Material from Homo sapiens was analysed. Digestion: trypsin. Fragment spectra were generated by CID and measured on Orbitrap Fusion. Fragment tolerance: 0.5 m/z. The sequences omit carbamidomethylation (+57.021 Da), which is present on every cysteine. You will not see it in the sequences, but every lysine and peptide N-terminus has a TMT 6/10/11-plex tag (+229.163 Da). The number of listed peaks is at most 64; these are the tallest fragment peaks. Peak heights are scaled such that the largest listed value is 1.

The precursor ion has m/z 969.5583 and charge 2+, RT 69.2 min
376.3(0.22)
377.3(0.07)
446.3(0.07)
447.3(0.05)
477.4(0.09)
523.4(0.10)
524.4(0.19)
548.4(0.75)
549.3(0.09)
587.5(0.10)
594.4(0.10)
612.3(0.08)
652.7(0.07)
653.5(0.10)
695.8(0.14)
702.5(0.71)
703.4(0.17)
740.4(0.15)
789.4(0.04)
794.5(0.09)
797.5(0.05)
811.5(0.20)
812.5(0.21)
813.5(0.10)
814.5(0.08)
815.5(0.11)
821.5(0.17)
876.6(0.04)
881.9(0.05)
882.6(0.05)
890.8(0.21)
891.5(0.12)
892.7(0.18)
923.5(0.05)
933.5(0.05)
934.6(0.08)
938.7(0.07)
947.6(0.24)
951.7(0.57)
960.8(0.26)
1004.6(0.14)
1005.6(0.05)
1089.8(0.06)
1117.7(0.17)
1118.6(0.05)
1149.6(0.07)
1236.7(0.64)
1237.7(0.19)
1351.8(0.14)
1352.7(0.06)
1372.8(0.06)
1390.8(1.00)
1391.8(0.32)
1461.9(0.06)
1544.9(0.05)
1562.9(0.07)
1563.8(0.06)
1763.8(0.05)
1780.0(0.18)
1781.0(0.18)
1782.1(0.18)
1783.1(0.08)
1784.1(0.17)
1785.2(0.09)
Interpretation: KDSSQLGTDATK
Conf.: 0.99
Could also be: -
Formula: C74[13C]12H147N18[15N]3O28; Theoretical neutral mass: 1937.1038 Da; Mass error: -0.9 ppm; Intensity explained: 58%; Cleavages seen: 9 of 11; Source protein: Band 4.1-like protein 2 (EPB41L2, O43491)
Peaks accounted for:
376.3(0.22) [y1]
377.3(0.07) [y1 isotope]
446.3(0.07) [unknown]
447.3(0.05) [unknown]
477.4(0.09) [y2]
523.4(0.10) [unknown]
524.4(0.19) [unknown]
548.4(0.75) [y3]
549.3(0.09) [y3 isotope]
587.5(0.10) [b1]
594.4(0.10) [unknown]
612.3(0.08) [unknown]
652.7(0.07) [unknown]
653.5(0.10) [unknown]
695.8(0.14) [unknown]
702.5(0.71) [b2]
703.4(0.17) [b2 isotope]
740.4(0.15) [unknown]
789.4(0.04) [b3]
794.5(0.09) [unknown]
797.5(0.05) [unknown]
811.5(0.20) [unknown]
812.5(0.21) [unknown]
813.5(0.10) [unknown]
814.5(0.08) [unknown]
815.5(0.11) [unknown]
821.5(0.17) [y6]
876.6(0.04) [b4]
881.9(0.05) [unknown]
882.6(0.05) [unknown]
890.8(0.21) [unknown]
891.5(0.12) [unknown]
892.7(0.18) [unknown]
923.5(0.05) [unknown]
933.5(0.05) [unknown]
934.6(0.08) [y7]
938.7(0.07) [unknown]
947.6(0.24) [unknown]
951.7(0.57) [unknown]
960.8(0.26) [precursor-H2O^2+]
1004.6(0.14) [b5]
1005.6(0.05) [b5 isotope]
1089.8(0.06) [a6]
1117.7(0.17) [b6]
1118.6(0.05) [b6 isotope]
1149.6(0.07) [y9]
1236.7(0.64) [y10]
1237.7(0.19) [y10 isotope]
1351.8(0.14) [y11]
1352.7(0.06) [y11 isotope]
1372.8(0.06) [b9-H2O]
1390.8(1.00) [b9]
1391.8(0.32) [b9 isotope]
1461.9(0.06) [b10]
1544.9(0.05) [b11-H2O]
1562.9(0.07) [b11]
1563.8(0.06) [b11 isotope]
1763.8(0.05) [unknown]
1780.0(0.18) [unknown]
1781.0(0.18) [unknown]
1782.1(0.18) [unknown]
1783.1(0.08) [unknown]
1784.1(0.17) [unknown]
1785.2(0.09) [unknown]